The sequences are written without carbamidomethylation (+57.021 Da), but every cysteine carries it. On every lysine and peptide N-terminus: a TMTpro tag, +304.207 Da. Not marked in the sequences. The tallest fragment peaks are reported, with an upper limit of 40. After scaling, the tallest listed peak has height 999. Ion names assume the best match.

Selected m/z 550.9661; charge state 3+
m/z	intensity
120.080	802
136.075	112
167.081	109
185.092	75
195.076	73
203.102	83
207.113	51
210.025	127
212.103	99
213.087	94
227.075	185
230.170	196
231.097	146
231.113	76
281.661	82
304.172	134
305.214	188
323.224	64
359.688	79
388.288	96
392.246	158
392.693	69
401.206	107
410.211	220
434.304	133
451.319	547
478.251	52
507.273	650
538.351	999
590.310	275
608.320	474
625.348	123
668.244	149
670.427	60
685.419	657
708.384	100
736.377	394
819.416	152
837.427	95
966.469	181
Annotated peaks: 451.319 -> y1 +K | 538.351 -> y2 +S | 685.419 -> y3 +F | 392.246 -> b1 +S | 507.273 -> b2 +D | 608.320 -> b3 +T | 736.377 -> b4 +Q | 837.427 -> b5 +T | 966.469 -> b6 +E | 590.310 -> b3-H2O | 819.416 -> b5-H2O | 708.384 -> a4 | 203.102 -> internal TE-CO | 213.087 -> internal TE-H2O | 231.097 -> internal TE | 120.080 -> Imm-F | 305.214 -> tag ion
Proposed peptides:
  SDTQTEFSK 99%
Modifications: only the fixed ones
Calculated mass: 1649.8758 Da
Intensity explained: 71%
Cleavages seen: 8 of 8
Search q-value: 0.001
Measured neutral mass: 1649.876 Da
Cleavage: one end was not made by the enzyme
Residues the ladder does not order: none

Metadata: Digest: trypsin. Instrument = Orbitrap Exploris 480. Fragment peaks have been charge-reduced to 1+ wherever their charge could be determined.